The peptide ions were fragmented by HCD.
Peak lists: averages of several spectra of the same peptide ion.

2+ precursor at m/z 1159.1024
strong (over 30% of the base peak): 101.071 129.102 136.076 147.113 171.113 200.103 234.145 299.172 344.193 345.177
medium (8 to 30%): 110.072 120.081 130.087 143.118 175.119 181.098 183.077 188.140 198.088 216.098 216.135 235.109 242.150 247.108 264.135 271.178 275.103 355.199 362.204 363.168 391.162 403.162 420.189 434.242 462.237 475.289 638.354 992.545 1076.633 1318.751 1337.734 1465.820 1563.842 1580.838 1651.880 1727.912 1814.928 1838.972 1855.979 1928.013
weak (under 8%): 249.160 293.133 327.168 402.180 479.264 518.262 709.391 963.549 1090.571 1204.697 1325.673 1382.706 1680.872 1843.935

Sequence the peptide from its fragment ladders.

Precursor m/z = 1159.1024, charge = 2+, neutral mass = 2316.190 Da.

y series (read from the C-terminus; start 19.018, water plus a proton):
y1 147.113: +128.095 = K
y2 234.145: +87.032 = S
y3 362.204: +128.059 = Q
y4 475.289: +113.085 = L/I
y5 638.354: +163.065 = Y
y6 709.391: +71.037 = A
y ion 992.545: +283.154 = an unassigned stretch
y ion 1318.751: +326.206 = an unassigned stretch
y ion 1465.820: +147.069 = F
y ion 1580.838: +115.018 = D
y ion 1727.912: +147.074 = F
y ion 1855.979: +128.067 = Q
Taking the last y ion from MH+ leaves 461.22 = an unassigned stretch

b series, read from the N-terminus, beginning at a proton (1.007):
b2 171.113: +170.106 = a gap that could be A + V, or G + L/I
b3 299.172: +128.059 = Q
b4 462.237: +163.065 = Y
b ion 1325.673: +863.436 = an unassigned stretch

These steps get as far as [gap 170.106]QYQFDF[gap 326.206][gap 283.154]AYLQSK, leaving the gaps open. L is written for L/I.

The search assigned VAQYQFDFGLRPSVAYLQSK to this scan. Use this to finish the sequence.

170.106 Da is VA, whose residues add up to 170.106.
326.206 Da is GLR, whose residues add up to 326.207.
283.154 Da is PSV, whose residues add up to 283.153.
Total: 2316.190 Da calculated, 2316.190 Da from the precursor.

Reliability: secure, 99%
Peaks accounted for: imm. Q = 101.071, imm. F = 120.081, y1-H2O = 129.102, y1-NH3 = 130.087, imm. Y = 136.076, a2 = 143.118, y1 = 147.113, b2 = 171.113, int(QS-H2O) = 198.088, int(AQ) = 200.103, int(QS) = 216.098, y2-H2O = 216.135, y2 = 234.145, int(AY) = 235.109, int(LQ) = 242.150, a3 = 271.178, b3 = 299.172, y3-H2O = 344.193, y3-NH3 = 345.177, int(PSVA) = 355.199, y3 = 362.204, int(AQY) = 363.168, int(QFD) = 391.162, int(QYQ) = 420.189, a4 = 434.242, b4 = 462.237, y4 = 475.289, int(PSVAY) = 518.262, y5 = 638.354, y6 = 709.391, y9 = 992.545, y12 = 1318.751, b11 = 1325.673, y13 = 1465.820, y14 = 1580.838, y15 = 1727.912, y16 = 1855.979